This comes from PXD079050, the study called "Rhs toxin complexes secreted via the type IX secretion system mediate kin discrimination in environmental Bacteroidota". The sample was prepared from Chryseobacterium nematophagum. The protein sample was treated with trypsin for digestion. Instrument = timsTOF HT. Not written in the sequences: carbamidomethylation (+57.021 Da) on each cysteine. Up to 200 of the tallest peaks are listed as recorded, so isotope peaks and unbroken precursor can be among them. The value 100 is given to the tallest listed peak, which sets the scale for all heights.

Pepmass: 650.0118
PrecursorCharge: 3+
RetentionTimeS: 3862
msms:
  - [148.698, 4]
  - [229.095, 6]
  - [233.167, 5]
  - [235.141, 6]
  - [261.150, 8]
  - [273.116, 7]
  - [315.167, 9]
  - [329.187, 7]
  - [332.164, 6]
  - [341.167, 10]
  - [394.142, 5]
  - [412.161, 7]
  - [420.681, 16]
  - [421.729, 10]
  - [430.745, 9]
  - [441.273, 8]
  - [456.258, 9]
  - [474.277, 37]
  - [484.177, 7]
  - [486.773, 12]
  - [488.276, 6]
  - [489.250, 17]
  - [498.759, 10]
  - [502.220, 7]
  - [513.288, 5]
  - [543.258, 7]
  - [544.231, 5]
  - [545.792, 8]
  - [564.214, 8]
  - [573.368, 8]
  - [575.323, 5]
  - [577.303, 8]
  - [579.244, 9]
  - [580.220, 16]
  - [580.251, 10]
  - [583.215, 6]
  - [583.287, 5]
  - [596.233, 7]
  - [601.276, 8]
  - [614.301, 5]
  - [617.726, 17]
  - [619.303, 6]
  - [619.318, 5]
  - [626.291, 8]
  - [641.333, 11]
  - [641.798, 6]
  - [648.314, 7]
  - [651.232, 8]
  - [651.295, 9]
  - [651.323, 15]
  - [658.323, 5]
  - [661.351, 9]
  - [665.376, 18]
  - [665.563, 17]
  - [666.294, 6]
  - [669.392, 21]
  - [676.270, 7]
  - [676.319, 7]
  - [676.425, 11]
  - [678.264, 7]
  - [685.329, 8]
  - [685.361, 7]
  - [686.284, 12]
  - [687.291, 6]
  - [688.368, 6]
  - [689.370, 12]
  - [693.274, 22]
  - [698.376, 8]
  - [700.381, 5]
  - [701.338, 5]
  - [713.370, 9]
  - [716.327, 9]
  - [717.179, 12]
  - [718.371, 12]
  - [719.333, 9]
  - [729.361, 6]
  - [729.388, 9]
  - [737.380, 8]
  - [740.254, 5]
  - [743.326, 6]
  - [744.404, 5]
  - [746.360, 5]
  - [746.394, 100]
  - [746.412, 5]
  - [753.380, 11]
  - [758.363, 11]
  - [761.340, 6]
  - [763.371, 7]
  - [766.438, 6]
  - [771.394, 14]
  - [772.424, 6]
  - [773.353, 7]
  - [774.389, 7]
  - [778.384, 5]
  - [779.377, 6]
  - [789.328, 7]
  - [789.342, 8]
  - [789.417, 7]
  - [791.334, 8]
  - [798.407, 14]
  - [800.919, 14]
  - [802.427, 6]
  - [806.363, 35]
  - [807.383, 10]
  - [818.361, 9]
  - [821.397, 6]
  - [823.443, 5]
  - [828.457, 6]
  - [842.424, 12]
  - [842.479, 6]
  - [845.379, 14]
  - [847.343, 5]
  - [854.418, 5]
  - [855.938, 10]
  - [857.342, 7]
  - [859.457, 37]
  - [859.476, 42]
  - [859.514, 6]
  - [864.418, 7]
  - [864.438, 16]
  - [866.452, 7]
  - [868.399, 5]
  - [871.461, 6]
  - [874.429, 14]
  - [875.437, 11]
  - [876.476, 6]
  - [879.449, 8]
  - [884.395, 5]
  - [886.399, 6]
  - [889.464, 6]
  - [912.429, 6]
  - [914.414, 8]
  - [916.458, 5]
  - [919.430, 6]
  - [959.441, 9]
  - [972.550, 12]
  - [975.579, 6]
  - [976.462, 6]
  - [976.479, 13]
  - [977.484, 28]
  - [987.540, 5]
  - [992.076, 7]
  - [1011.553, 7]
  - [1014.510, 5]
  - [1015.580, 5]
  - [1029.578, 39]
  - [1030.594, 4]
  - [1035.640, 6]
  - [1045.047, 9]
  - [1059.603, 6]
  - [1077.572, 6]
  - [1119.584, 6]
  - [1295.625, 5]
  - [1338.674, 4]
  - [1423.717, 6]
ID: SNVYDNILGLIGNTPMVK, probability 99%
Calculated monoisotopic mass: 1947.0135 Da
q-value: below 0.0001
Residues whose order the peaks leave open: S1-D5, N6-I7, P15-K18
Peaks accounted for:
746.394 y(7)
859.476 y(8)
1029.578 y(10)
474.277 y(4)
806.363 b(7)
976.479 b(9)
689.370 y(6)
972.550 y(9)
421.729 y(8)-NH3++
579.244 b(5)
959.441 b(9)-NH3
789.342 b(7)-NH3
676.270 b(6)-NH3
1011.553 y(10)-H2O
729.361 y(7)-NH3
575.323 y(5)